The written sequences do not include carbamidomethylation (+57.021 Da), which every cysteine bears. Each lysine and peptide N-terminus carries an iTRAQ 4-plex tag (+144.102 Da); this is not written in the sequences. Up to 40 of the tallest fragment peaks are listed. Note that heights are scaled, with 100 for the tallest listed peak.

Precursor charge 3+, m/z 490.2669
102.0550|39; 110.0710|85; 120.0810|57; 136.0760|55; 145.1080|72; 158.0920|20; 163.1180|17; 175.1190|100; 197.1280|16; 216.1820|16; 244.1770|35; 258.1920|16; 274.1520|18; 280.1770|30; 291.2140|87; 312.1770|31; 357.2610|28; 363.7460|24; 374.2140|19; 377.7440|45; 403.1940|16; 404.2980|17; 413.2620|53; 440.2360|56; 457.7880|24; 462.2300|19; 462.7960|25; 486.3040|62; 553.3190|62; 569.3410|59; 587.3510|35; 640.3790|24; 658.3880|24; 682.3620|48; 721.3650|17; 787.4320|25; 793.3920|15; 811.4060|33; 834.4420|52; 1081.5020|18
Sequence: VLETAEEIQHR
Assignment confidence: 0.99
Mods: only the fixed ones
Chemical formula: C60[13C]3H105N18[15N]O21
Precursor error: -1.0 ppm
Intensity explained: 58%
Cleavages seen: 10 of 10
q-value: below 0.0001
Protein match: Spectrin alpha chain, erythrocytic 1 (Spta1, P08032)
Residues: 16-26
Protein's organism: Mus musculus
Order taken from the database: none
Peak identities: 102.0550 E immonium | 110.0710 H immonium | 145.1080 cleaved tag | 158.0920 y1-NH3 | 175.1190 y1 | 216.1820 a1 | 244.1770 b1 | 312.1770 y2 | 357.2610 b2 | 440.2360 y3 | 486.3040 b3 | 553.3190 y4 | 569.3410 b4-H2O | 587.3510 b4 | 640.3790 b5-H2O | 658.3880 b5 | 682.3620 y5 | 787.4320 b6 | 793.3920 y6-H2O | 811.4060 y6

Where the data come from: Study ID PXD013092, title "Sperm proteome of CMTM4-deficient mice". Sample origin: Mus musculus. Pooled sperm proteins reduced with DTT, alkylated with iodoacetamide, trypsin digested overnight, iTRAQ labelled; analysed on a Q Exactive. Sample conditions: material: sperm; itraq mix: Cmtm4 knockout and wild type. The sample was digested using trypsin. Spectra from Q Exactive.